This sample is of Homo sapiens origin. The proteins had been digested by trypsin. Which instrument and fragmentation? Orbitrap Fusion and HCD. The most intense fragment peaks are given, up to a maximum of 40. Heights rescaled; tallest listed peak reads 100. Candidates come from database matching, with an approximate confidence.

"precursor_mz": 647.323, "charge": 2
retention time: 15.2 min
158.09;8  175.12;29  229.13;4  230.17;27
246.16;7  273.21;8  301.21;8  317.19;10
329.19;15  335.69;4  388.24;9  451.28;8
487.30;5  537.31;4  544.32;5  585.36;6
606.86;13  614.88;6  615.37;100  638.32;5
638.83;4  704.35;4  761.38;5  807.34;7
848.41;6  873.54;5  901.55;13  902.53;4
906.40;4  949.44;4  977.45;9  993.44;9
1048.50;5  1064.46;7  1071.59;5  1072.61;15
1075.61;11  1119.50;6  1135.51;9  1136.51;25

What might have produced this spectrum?
(tmt)-ASVGC(cam)GSEAAR [near certain]

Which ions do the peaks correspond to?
[(158.09, "y(1)-NH3"), (175.12, "y(1)"), (229.13, "y(2)-NH3"), (230.17, "tag ion"), (246.16, "y(2)"), (273.21, "a(1)"), (301.21, "b(1)"), (317.19, "y(3)"), (388.24, "b(2)"), (487.30, "b(3)"), (544.32, "b(4)"), (638.32, "parent-H2O++"), (704.35, "b(5)"), (761.38, "b(6)"), (807.34, "y(8)"), (848.41, "b(7)"), (906.40, "y(9)"), (977.45, "b(8)"), (993.44, "y(10)"), (1048.50, "b(9)")]

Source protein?
E3 ubiquitin-protein ligase RNF213 (RNF213, Q63HN8), residues 1744 to 1754.